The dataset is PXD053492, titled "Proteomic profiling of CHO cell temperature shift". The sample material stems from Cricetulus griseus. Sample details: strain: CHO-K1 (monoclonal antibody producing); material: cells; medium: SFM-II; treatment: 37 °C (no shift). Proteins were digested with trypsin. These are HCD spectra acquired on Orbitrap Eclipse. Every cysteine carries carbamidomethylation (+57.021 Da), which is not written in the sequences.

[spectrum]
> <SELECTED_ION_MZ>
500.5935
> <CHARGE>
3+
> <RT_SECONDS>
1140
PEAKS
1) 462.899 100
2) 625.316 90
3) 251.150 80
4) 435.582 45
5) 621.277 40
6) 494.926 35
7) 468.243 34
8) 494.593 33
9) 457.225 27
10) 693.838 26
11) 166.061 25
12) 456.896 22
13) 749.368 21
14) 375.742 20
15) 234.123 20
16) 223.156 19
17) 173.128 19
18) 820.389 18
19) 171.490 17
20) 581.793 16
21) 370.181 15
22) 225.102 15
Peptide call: LHSLTQAKEESEK
Estimated confidence: firm, 99%
Also possible: none close
Mass error: -2.7 ppm
Explained intensity: 65%
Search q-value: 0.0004
Fragment ions: 223.156 a2 | 251.150 b2 | 462.899 y12³⁺ | 494.593 p-H2O³⁺ | 494.926 p-NH3³⁺ | 581.793 y10²⁺ | 621.277 y5 | 625.316 y11²⁺ | 693.838 y12²⁺ | 749.368 y6 | 820.389 y7